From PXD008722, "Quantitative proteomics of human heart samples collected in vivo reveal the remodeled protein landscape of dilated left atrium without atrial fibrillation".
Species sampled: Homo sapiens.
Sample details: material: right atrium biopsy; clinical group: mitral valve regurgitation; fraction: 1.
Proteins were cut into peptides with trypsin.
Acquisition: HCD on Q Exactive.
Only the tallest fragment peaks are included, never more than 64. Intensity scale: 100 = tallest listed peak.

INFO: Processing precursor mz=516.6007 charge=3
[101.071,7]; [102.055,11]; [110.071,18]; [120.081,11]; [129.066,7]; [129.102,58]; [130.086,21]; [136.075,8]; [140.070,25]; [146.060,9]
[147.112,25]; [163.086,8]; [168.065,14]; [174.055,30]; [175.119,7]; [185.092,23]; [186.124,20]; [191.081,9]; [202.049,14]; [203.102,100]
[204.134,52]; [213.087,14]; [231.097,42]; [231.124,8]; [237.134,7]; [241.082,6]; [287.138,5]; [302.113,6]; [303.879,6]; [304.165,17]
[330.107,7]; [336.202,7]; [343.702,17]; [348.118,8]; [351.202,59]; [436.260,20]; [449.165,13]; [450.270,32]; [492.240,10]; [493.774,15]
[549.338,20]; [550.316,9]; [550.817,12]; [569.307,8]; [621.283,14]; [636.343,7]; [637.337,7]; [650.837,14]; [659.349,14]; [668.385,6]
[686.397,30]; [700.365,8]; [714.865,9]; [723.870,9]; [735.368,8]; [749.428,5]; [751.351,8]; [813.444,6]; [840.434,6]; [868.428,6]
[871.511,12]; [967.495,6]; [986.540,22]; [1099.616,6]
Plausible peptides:
- TEW[Dioxidation]LDGKHVVFGK, 0.90
Monoisotopic mass: 1546.7780 Da; Mass error: +1.5 ppm; Cleavages seen: 11 of 12; From protein: Peptidyl-prolyl cis-trans isomerase A (PPIA, P62937); Location: 119-131; Neutral mass: 1546.780 Da; Order taken from the database: G6-K7
Peak identities:
m/z 102.06: immonium E
m/z 110.07: immonium H
m/z 120.08: immonium F
m/z 129.10: y1-H2O
m/z 130.09: y1-NH3
m/z 147.11: y1
m/z 186.12: y2-H2O
m/z 203.10: a2
m/z 204.13: y2
m/z 213.09: b2-H2O
m/z 231.10: b2
m/z 237.13: internal HV
m/z 304.17: internal VFG
m/z 330.11: internal EW[Dioxidation]-H2O
m/z 336.20: internal HVV
m/z 343.70: y6²⁺
m/z 348.12: internal EW[Dioxidation]
m/z 351.20: y3
m/z 436.26: y8²⁺
m/z 449.17: b3
m/z 450.27: y4
m/z 493.77: y9²⁺
m/z 549.34: y5
m/z 550.32: y10²⁺
m/z 550.82: y10²⁺ iso1
m/z 650.84: y11-NH3²⁺
m/z 659.35: y11²⁺
m/z 686.40: y6
m/z 714.87: y12-H2O²⁺
m/z 723.87: y12²⁺
m/z 871.51: y8
m/z 986.54: y9
m/z 1099.62: y10